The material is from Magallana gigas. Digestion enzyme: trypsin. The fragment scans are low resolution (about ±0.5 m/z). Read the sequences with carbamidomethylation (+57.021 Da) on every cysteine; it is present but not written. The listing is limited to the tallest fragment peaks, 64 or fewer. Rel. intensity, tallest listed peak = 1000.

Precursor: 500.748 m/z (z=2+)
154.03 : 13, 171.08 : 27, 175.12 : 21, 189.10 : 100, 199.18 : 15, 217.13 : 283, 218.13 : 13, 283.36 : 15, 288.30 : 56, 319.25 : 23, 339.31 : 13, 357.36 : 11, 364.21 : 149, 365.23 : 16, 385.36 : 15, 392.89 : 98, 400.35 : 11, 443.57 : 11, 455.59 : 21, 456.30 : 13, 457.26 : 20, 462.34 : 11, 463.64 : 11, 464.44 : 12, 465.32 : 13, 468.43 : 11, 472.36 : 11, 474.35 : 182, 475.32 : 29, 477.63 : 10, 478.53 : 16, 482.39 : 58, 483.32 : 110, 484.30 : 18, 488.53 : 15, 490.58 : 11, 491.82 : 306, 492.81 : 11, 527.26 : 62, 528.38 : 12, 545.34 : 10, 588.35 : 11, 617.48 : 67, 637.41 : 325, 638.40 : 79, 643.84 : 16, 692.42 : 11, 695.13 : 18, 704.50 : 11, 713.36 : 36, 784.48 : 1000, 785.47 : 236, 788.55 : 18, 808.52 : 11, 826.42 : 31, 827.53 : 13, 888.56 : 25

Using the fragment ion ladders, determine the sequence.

The precursor ion (m/z 500.748, charge 2+) has a neutral mass of 999.481 Da.

y ladder, read from the C-terminal end, beginning with water plus a proton (19.018):
y1 175.12: +156.10 = R
y2 288.30: +113.18 = L/I
y3 474.35: +186.05 = W
y4 637.41: +163.06 = Y
y5 784.48: +147.07 = F
Last y -> MH+ (whole peptide): 216.01 = possibly D + T, or E + S

b series from the N-terminal end, starting value H+ (1.007):
b2 217.13: +216.12 = possibly D + T, or E + S
b3 364.21: +147.08 = F
b4 527.26: +163.05 = Y
b5 713.36: +186.10 = W
b6 826.42: +113.06 = L/I
Final b -> MH+ less water: 156.06 = R

Result: {216.12}FYWLR, incomplete where a mass is shown. L = Leu or Ile.

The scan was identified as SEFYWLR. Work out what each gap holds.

- SE: calculated 216.075, observed 216.12
Calculated mass 999.481 Da; observed 999.481 Da.

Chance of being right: 99%
Marked peaks:
784.48	y5
637.41	y4
491.82	parent-18^2+
217.13	b2
785.47	y5 isotope
474.35	y3
364.21	b3
189.10	a2
392.89	y5^2+
638.40	y4 isotope
527.26	b4
288.30	y2
713.36	b5
826.42	b6
475.32	y3 isotope
319.25	y4^2+
175.12	y1
365.23	b3 isotope
827.53	b6 isotope
528.38	b4 isotope